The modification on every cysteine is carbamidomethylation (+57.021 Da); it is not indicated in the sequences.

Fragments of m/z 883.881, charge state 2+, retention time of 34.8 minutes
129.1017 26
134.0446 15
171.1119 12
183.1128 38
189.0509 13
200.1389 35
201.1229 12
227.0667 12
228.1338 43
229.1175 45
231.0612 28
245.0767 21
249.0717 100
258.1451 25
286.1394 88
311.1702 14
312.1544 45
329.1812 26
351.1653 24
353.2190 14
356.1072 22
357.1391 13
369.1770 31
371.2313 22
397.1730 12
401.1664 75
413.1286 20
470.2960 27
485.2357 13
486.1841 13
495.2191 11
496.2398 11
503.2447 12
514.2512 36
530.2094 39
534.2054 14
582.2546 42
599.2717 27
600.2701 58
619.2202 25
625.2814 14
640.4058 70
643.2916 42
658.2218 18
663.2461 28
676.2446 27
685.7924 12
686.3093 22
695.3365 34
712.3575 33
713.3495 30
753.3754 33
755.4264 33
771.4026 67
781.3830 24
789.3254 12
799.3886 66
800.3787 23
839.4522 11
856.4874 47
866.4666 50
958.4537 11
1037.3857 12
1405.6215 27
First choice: QVTSNSLSGTQ(deam)EDGLDD 98%
Molecular formula: C69H111N19O35 | Bonds covered: 7 of 16 | From protein: Alpha-2-macroglobulin receptor-associated protein (LRPAP1, P30533) | Location: 132-148 | Organism: Homo sapiens | Precursor neutral mass: 1765.747 Da | Order taken from the database: Q1-V2, S4-L7, S8-Q11, D13-L15
Peak labels:
- 134.0446: y1
- 249.0717: y2
- 534.2054: y5
- 663.2461: y6
- 1037.3857: y10
- 228.1338: b2
- 329.1812: b3
- 231.0612: y2-H2O
- 401.1664: y4-H2O
- 311.1702: b3-H2O
- 312.1544: b3-NH3
- 599.2717: b6-H2O
- 712.3575: b7-H2O
- 713.3495: b7-NH3
- 799.3886: b8-H2O
- 800.3787: b8-NH3
- 958.4537: b10-NH3
- 200.1389: a2
- 258.1451: int. LSG
- 286.1394: int. DGL

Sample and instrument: This one is from Homo sapiens. Fragmentation: HCD.